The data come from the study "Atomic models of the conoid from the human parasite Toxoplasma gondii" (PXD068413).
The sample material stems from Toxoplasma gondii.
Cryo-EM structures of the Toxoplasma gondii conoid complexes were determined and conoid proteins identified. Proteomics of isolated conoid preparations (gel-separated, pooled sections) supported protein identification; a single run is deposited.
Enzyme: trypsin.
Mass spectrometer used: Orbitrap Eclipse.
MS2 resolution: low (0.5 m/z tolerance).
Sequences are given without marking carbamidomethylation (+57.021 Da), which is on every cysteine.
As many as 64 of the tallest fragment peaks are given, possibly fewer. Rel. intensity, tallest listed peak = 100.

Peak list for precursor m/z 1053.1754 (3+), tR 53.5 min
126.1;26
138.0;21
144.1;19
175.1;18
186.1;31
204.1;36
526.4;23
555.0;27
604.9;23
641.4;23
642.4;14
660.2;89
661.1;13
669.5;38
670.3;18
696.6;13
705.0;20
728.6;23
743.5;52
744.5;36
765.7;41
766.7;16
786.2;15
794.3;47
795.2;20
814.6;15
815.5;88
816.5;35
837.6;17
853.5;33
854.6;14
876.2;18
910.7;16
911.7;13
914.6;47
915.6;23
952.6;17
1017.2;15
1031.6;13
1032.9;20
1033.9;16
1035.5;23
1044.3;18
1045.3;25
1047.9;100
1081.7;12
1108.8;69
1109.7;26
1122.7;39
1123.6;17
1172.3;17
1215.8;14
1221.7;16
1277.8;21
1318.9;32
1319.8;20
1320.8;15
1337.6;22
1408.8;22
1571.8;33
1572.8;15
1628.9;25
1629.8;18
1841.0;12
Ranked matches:
#1 RPYQYENEQEAYGPNPLGHVSSPQQIR: 99%
Modified residues: none | Monoisotopic mass: 3156.5013 Da | Share of listed intensity explained: 57% | Cleavages seen: 14 of 26 | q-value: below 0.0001 | Protein match: Transmembrane protein (TGME49_297270, S8GU77) | Position in protein: 465-491 | Protein's organism: Toxoplasma gondii | Neutral mass: 3156.504 Da
Peak assignments: 175.1 y1, 526.4 y4-H2O or y9++, 555.0 y10++, 604.9 b9++, 641.4 y5, 660.2 y12++, 669.5 b10++, 705.0 b11++, 728.6 y6, 765.7 y14++, 794.3 y15++, 815.5 y7, 816.5 y7 isotope, 837.6 b6, 914.6 y8, 915.6 y8 isotope, 1045.3 b18-H2O++, 1108.8 y10, 1109.7 y10 isotope, 1122.7 b19++, 1172.3 b20++, 1215.8 b21++, 1221.7 y11, 1318.9 y12, 1319.8 y12 isotope, 1337.6 b10, 1408.8 b11, 1571.8 b12, 1572.8 b12 isotope, 1628.9 b13, 1629.8 b13 isotope